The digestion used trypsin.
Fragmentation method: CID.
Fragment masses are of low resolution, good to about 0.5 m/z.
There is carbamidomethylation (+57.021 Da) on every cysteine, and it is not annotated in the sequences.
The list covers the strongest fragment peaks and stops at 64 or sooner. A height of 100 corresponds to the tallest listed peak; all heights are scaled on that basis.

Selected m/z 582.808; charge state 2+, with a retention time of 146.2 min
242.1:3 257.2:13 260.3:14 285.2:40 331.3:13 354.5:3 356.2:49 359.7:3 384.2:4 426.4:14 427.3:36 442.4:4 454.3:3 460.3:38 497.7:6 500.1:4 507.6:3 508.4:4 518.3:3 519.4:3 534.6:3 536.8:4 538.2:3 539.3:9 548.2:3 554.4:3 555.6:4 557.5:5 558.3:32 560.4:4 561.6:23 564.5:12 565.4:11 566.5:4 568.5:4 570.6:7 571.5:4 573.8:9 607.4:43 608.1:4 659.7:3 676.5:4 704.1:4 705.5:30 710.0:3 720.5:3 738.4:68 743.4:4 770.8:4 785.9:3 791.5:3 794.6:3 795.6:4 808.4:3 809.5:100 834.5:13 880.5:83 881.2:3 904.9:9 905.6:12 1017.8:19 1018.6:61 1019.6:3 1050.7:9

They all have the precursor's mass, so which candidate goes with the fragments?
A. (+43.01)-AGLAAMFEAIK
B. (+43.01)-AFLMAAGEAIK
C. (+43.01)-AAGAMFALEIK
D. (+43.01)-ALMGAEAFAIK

Best fit: A
Matched fragment ions of the b and y series: 17 for A, 9 for B, 7 for C and 7 for D.

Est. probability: 0.90
Peak annotations:
260.3 y2
331.3 y3
460.3 y4
607.4 y5
738.4 y6
809.5 y7
880.5 y8
1050.7 y10
285.2 b3
356.2 b4
427.3 b5
558.3 b6
705.5 b7
834.5 b8
905.6 b9
1018.6 b10
442.4 y4-H2O
720.5 y6-H2O
791.5 y7-H2O
257.2 a3
573.8 parent-H2O²⁺
1019.6 b10 M+1